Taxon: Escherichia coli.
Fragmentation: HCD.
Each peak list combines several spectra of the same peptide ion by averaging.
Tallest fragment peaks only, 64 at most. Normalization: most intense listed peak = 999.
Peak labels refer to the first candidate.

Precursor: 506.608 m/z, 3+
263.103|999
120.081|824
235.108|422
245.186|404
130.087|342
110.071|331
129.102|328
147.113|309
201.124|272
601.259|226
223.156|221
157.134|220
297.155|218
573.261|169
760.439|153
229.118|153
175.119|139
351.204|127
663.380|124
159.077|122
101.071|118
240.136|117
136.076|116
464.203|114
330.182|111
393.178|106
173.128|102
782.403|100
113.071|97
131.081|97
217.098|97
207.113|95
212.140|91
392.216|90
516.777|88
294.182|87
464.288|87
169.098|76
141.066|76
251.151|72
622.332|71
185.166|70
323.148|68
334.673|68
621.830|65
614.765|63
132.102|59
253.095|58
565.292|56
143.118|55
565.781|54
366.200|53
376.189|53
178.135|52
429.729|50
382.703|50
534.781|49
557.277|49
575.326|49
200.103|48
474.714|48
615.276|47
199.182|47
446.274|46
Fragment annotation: 147.11 = y1 +K | 294.18 = y2 +F | 351.20 = y3 +G | 464.29 = y4 +I | 663.38 = y6 +AQ | 760.44 = y7 +P | 159.08 = b2 +GT | 129.10 = y1-H2O | 130.09 = y1-NH3 | 446.27 = y4-H2O | 575.33 = y5-NH3 | 565.29 = y10-H2O²⁺ | 565.78 = y10-NH3²⁺ | 621.83 = y11-H2O²⁺ | 622.33 = y11-NH3²⁺ | 141.07 = b2-H2O | 240.14 = b3-H2O | 131.08 = a2 | 297.16 = int PAQ | 101.07 = imm Q | 110.07 = imm H | 120.08 = imm F
Candidates:
- GTVIDHIPAQIGFK, carrying a sodium ion in place of a proton (+21.982 Da) at an undetermined site	99%
Source protein: Aspartate carbamoyltransferase regulatory chain (pyrI, P0A7F3); Species: Escherichia coli